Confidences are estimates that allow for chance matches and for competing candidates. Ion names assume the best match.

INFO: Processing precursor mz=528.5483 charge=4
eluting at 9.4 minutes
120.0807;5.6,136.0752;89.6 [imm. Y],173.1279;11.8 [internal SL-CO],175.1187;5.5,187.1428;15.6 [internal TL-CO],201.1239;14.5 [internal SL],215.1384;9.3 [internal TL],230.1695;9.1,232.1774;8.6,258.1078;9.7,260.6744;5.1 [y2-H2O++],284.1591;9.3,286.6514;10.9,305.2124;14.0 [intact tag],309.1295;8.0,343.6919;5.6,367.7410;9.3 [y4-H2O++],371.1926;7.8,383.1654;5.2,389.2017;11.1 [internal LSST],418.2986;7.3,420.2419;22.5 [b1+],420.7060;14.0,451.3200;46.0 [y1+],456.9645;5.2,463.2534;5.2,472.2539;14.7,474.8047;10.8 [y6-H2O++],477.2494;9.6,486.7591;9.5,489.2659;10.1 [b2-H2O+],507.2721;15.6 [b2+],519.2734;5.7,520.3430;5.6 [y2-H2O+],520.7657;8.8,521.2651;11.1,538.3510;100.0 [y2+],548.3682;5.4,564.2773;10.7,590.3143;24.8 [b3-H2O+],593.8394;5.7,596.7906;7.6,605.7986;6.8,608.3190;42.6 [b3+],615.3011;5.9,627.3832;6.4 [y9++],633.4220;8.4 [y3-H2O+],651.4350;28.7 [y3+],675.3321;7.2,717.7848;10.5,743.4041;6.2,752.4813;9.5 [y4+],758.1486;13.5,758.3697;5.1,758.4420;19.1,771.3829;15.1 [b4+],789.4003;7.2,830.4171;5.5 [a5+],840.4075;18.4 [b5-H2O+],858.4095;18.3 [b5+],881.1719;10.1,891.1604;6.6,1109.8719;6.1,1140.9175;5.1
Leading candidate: (tmtpro)-DSTYSLSSTLTLSK(tmtpro)
Reliability: very strong, 99%
Next best: nothing close
Elemental formula: C80[13C]14H157N17[15N]4O32
Theoretical neutral mass: 2110.1655 Da
Mass error: -0.6 ppm
Matched intensity: 64%
Backbone bonds with an ion: 9 of 13
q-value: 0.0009
Measured neutral mass: 2110.164 Da
Order taken from the database: L6-L10

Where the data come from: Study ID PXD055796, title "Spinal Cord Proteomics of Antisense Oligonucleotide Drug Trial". The sample was prepared from Homo sapiens. Experimental condition: run type: fraction series; material: spinal cord tissue; extract: high-pH reversed-phase peptide fraction; fraction: 06. Proteolysis was carried out with trypsin. The instrument was Orbitrap Astral, and the fragmentation method was HCD.